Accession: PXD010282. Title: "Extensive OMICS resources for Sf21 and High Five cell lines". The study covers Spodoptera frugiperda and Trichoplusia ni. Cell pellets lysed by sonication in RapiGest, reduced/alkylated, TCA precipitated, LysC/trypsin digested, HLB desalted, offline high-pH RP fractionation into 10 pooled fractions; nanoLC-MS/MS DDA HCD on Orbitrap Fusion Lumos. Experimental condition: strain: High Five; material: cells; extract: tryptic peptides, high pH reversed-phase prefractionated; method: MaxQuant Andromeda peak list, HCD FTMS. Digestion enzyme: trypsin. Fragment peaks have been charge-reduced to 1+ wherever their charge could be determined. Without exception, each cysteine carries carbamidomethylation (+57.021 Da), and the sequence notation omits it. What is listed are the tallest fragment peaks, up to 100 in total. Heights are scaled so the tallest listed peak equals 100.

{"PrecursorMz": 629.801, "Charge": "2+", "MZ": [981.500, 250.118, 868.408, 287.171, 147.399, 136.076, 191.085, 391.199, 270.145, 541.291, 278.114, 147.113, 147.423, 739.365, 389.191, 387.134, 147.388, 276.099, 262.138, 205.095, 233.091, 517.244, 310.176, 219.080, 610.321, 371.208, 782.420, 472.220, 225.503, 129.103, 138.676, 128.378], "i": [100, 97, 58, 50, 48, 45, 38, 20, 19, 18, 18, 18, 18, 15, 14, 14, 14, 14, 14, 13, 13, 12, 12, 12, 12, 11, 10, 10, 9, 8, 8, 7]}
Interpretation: NYLEETAQYK
Probability: 0.99
Modified residues: none | Formula: C56H83N13O20 | Explained intensity: 52% | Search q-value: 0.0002 | Organism: Trichoplusia ni | Measured neutral mass: 1257.587 Da | Order taken from the database: N1-Y2, T6-Q8
Ion assignments:
129.103  y1-H2O
136.076  immonium Y
147.113  y1
250.118  a2
278.114  b2
310.176  y2
391.199  b3
610.321  y5
739.365  y6
868.408  y7
981.500  y8